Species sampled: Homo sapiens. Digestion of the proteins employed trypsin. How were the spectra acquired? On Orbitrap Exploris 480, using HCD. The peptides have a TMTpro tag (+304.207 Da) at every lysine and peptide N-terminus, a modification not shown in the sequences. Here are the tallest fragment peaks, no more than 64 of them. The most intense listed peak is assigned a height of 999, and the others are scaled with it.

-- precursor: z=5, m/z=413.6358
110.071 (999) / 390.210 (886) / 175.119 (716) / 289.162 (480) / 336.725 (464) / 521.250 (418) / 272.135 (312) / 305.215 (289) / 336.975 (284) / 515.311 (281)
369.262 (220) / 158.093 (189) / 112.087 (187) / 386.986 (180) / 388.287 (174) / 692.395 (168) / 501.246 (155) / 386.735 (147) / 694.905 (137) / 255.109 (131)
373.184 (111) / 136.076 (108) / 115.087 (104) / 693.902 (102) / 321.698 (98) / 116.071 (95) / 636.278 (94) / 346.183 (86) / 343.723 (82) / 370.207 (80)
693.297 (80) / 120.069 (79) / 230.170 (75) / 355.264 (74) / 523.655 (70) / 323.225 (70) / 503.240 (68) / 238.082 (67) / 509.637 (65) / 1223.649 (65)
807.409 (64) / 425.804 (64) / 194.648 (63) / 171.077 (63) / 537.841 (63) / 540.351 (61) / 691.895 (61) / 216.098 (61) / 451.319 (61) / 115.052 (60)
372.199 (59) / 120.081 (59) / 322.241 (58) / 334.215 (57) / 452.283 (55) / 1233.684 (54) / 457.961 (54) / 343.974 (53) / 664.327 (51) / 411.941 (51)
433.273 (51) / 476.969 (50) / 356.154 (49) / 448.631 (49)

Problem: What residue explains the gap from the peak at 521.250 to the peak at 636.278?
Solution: Spacing 115.028 -> aspartate (D), residue mass 115.027.

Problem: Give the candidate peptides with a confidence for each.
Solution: KIIRDHGDMTNR
Certainty: 99%
Alternative assignments: none

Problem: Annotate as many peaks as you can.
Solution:
m/z 175.119: y1
m/z 289.162: y2
m/z 390.210: y3
m/z 521.250: y4
m/z 636.278: y5
m/z 693.297: y6
m/z 664.327: y11²⁺
m/z 369.262: b1²⁺
m/z 425.804: b2²⁺
m/z 457.961: b6³⁺
m/z 476.969: b7³⁺
m/z 515.311: b8³⁺
m/z 158.093: y1-NH3
m/z 272.135: y2-NH3
m/z 372.199: y3-H2O
m/z 373.184: y3-NH3
m/z 503.240: y4-H2O
m/z 216.098: int TN
m/z 110.071: imm H
m/z 112.087: imm R-NH3
m/z 305.215: cleaved tag

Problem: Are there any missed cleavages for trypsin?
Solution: No cut occurred after K1 and R4, so the count is 2.

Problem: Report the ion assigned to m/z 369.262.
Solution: m/z 369.262 is assigned as b1²⁺, that is, the first residue (K), charge 2+.

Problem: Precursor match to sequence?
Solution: The m/z calculates to 413.6384, so the error is -6.2 ppm.